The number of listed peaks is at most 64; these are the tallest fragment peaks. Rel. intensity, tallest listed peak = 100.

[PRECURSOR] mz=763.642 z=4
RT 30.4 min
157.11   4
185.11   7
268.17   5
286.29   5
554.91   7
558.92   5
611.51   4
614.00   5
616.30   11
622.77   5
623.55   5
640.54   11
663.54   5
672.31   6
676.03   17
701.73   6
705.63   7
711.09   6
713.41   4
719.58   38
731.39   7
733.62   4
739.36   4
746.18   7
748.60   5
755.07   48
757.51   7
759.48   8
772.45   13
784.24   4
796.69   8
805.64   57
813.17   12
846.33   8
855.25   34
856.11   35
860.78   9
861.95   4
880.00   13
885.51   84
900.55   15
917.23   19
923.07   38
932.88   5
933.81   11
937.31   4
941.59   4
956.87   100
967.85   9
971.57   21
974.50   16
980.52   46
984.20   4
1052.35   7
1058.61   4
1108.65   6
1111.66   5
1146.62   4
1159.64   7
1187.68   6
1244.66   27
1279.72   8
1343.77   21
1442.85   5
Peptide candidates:
* IATLSESEREAGVVTASAGNHAQGVALAADR (prob. 0.99)
Mods: none
Calculated mass: 3050.5381 Da
Share of listed intensity explained: 80%
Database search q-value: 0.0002
Neutral mass: 3050.539 Da
Marked peaks: 956.87: y29+++, 885.51: y27+++, 805.64: y17++, 755.07: y16++, 980.52: y30+++, 719.58: y15++, 923.07: y28+++, 856.11: y26+++, 855.25: y18++, 1244.66: b12, 971.57: y10, 1343.77: b13, 917.23: y28-H2O+++ or y28-NH3+++, 676.03: y14++, 974.50: y30-H2O+++ or y30-NH3+++, 900.55: y9, 772.45: y8, 813.17: y25+++ or b25+++, 640.54: y13++, 616.30: y6, 796.69: y17-H2O++, 1279.72: y13, 1159.64: a11, 554.91: y11++, 185.11: b2, 672.31: b13++, 1108.65: y11, 1187.68: b11, 286.29: b3, 268.17: b3-H2O, 558.92: b10++, 1442.85: b14

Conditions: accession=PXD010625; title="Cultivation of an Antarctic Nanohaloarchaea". Conditions of this sample: run type: fraction series; organism: Candidatus Nanohaloarchaeum antarcticus with Halorubrum lacusprofundi (enrichment co-culture); material: cells (whole cell protein extract); extract: SDS-PAGE gel slice, in-gel trypsin digest; fraction: gel slice 52-95 kDa. Protease used: trypsin. Data acquired on Orbitrap Fusion Lumos. The fragment scans are low resolution (about ±0.5 m/z).